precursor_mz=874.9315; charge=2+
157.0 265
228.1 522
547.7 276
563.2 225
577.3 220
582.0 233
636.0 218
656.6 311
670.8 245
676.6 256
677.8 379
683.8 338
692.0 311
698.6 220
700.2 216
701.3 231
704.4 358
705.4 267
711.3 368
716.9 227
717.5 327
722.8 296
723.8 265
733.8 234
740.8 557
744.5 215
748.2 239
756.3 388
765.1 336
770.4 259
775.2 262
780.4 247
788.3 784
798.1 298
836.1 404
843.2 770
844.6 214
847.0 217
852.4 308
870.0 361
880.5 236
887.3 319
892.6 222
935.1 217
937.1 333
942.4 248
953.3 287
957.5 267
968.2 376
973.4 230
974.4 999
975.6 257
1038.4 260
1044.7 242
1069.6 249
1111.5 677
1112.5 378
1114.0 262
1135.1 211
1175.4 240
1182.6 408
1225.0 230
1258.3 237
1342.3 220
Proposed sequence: GVAFQAHSVAPGSFM[+15.9949]AR
Confidence: 99%
Alternative assignments: none in contention
PTMs: oxidation on M15; Formula: C77H117N23O22S
Fragment annotation: 852.4 (y8); 1038.4 (y10); 1175.4 (y11); 157.0 (b2); 228.1 (b3); 711.3 (b7); 798.1 (b8); 968.2 (b10)

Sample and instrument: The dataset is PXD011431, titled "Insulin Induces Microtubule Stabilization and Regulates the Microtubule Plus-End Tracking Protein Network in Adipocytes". Species listed for the study: Rattus norvegicus and Mus musculus. Fragment m/z values are accurate only to about 0.5.